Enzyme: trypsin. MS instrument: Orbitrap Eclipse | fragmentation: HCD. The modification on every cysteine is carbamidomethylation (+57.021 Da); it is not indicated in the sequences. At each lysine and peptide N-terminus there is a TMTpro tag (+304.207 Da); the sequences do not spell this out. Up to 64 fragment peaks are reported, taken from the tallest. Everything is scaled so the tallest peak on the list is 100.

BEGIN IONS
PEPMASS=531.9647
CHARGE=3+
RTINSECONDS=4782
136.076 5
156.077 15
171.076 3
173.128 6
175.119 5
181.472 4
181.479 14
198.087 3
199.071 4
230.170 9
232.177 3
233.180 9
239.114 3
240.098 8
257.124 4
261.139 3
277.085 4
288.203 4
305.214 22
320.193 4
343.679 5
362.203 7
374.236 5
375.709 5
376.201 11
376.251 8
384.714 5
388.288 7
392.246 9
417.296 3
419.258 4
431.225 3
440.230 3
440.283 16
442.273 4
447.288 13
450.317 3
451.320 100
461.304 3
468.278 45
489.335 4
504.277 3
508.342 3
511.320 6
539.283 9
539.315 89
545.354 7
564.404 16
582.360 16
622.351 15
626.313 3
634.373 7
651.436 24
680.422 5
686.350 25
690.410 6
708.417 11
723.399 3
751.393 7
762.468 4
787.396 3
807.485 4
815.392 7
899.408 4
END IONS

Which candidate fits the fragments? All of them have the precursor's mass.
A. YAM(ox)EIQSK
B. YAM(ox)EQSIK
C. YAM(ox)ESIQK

B - YAM(ox)EQSIK. Matching the b and y ions to the spectrum gives 5 for A, 7 for B and 5 for C.

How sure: 99%
Annotated peaks: 451.320 y1 | 539.315 b2 | 468.278 b1 | 686.350 b3 | 651.436 y3 | 305.214 cleaved tag | 564.404 y2 | 440.283 a1 | 622.351 b3-CH4SO | 815.392 b4 | 751.393 b4-CH4SO | 511.320 a2 | 136.076 immonium Y | 277.085 int M(ox)E | 762.468 y4-NH3 | 787.396 a4